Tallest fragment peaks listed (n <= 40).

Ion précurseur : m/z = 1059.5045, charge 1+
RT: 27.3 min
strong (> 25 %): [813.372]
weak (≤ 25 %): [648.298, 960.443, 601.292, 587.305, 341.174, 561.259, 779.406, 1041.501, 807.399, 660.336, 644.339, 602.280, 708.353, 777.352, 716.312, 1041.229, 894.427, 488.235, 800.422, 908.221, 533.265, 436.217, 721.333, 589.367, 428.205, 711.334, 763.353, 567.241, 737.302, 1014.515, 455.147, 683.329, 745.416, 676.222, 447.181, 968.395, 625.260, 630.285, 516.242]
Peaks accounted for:
- PDK internal, 341.174
- KGYS internal, 436.217
- PDKGY internal, 561.259
- b5, 587.305
- y5, 601.292
- b6, 644.339
- PDKGYS internal, 648.298
- y6, 716.312
- a7, 779.406
- b7, 807.399
- y7, 813.372
- b8, 894.427
- y8, 960.443
- prec-H2O, 1041.501
Candidate peptides: {"VFPDKGYSF": "confident"}
Calculated mass: 1058.5073 Da | Mass error: -9.5 ppm | Explained intensity: 73% | Source protein: Cytotoxic granule associated RNA binding protein TIA1 (TIA1, P31483) | Position in protein: 245-253 | Taxon: Homo sapiens | Observed mass: 1058.497 Da | Order taken from the database: none

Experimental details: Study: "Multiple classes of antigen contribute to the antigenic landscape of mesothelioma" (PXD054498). Sample source (organism): Homo sapiens. The peptides under study were measured in the absence of a protease digestion step. The measurements were made on Bruker Daltonics timsTOF series.